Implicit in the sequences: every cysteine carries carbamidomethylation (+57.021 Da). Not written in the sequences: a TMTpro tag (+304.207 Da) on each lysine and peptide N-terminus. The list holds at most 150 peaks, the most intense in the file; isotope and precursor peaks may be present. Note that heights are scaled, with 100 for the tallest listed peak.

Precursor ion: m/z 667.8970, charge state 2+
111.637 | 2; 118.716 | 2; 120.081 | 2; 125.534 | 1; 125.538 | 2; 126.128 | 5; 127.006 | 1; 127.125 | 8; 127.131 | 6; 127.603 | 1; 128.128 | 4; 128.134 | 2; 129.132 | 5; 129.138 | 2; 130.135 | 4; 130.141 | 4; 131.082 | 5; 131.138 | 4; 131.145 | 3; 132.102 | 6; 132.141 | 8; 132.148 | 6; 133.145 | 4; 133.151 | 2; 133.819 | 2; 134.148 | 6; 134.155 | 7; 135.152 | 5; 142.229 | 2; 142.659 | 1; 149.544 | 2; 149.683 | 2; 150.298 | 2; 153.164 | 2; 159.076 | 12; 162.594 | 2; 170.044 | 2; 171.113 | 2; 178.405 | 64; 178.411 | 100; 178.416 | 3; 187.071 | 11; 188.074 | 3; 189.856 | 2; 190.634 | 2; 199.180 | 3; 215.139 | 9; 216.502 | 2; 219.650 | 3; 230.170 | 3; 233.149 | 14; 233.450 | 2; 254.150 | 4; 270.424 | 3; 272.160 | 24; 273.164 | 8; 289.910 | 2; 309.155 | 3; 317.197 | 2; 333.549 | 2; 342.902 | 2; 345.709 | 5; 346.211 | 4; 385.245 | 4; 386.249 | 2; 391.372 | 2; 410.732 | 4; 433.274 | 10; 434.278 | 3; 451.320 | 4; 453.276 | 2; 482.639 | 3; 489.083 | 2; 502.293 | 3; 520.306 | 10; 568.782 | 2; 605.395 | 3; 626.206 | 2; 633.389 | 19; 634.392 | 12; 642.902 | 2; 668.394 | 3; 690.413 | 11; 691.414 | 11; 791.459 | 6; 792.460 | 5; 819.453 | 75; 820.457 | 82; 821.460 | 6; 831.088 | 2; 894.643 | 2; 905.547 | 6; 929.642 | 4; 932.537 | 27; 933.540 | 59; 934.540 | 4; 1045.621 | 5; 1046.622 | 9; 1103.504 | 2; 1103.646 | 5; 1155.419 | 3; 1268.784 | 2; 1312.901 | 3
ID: QSLGELIGTL (prob. 99%)
PTMs: only the fixed ones
Chemical formula: C53[13C]7H104N12[15N]2O19
Calculated mass: 1333.7778 Da
Precursor mass error: +1.3 ppm
Explained intensity: 40%
Neutral mass: 1333.779 Da
What each peak is:
126.128,reporter
127.125,reporter
127.131,reporter
128.128,reporter
128.134,reporter
129.132,reporter
129.138,reporter
130.135,reporter
130.141,reporter
131.138,reporter
131.145,reporter
132.141,reporter
132.148,reporter
133.145,reporter
133.151,reporter
134.148,reporter
134.155,reporter
135.152,reporter
215.139,y2-H2O
233.149,y2
272.160,y3-H2O
273.164,y3-H2O 13C
385.245,y4-H2O
433.274,b1
434.278,b1 13C
502.293,b2-H2O
520.306,b2
605.395,a3
633.389,b3
634.392,b3 13C
690.413,b4
791.459,a5
792.460,a5 13C
819.453,b5
932.537,b6
1045.621,b7

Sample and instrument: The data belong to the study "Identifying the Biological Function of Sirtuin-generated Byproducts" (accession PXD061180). This one is from Homo sapiens. Sample details: strain: HCT116; material: cell lysate; extract: soluble fraction after 48-58 °C heat gradient; multiplexed treatments: water control, O-acetyl-ADP-ribose, ADP-ribose, nicotinamide, NAD, AMP (1 mM each). Protein digestion was performed with trypsin. MS/MS on Orbitrap Fusion Lumos, fragmentation by HCD.